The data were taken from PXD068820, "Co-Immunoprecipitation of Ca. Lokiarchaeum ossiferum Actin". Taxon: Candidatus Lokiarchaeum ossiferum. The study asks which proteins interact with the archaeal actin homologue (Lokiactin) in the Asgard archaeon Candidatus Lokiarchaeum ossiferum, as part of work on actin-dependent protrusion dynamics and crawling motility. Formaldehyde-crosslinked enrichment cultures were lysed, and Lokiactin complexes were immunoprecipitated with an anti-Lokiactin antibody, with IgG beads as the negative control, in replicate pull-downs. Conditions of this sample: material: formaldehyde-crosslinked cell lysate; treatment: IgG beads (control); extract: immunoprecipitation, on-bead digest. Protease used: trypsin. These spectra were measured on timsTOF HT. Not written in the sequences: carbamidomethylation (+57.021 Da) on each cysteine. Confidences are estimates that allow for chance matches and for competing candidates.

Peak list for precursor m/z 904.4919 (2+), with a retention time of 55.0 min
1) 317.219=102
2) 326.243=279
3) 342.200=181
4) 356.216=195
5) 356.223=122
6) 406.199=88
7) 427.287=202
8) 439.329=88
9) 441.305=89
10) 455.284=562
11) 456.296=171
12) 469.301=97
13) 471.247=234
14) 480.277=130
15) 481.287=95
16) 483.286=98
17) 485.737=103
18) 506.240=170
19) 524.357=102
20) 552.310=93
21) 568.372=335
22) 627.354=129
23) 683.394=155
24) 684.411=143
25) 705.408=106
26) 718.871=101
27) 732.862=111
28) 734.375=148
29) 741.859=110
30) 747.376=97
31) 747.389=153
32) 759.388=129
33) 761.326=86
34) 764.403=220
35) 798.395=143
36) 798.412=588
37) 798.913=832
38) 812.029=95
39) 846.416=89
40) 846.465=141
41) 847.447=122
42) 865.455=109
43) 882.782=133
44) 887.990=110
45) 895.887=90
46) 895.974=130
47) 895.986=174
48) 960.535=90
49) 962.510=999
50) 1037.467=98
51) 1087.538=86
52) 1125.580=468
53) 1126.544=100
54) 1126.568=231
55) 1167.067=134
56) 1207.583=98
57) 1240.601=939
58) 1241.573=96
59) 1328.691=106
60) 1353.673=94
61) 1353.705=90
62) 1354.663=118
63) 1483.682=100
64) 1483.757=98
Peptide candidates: {"VILEIDYPTHFYIGK": "99%"}
Formula: C88H130N18O23; Theoretical neutral mass: 1806.9556 Da; Error: +7.5 ppm; Share of listed intensity explained: 63%; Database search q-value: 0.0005; Taxon: Candidatus Lokiarchaeum; Residues the ladder does not order: V1-I2, I13-K15
Fragment annotation: 317.219 (y3), 326.243 (b3), 356.216 (int ILE), 455.284 (b4), 469.301 (int ILEI), 471.247 (int LEID), 480.277 (y4), 568.372 (b5), 627.354 (y5), 683.394 (b6), 732.862 (y12-H2O++), 741.859 (y12++), 747.389 (y6-NH3), 759.388 (int PTHFYI), 764.403 (y6), 798.412 (y13++), 798.913 (y13++ isotope), 846.465 (b7), 847.447 (y7-H2O), 865.455 (y7), 895.974 (p-NH3++), 962.510 (y8), 1125.580 (y9), 1240.601 (y10), 1328.691 (b11), 1353.673 (y11)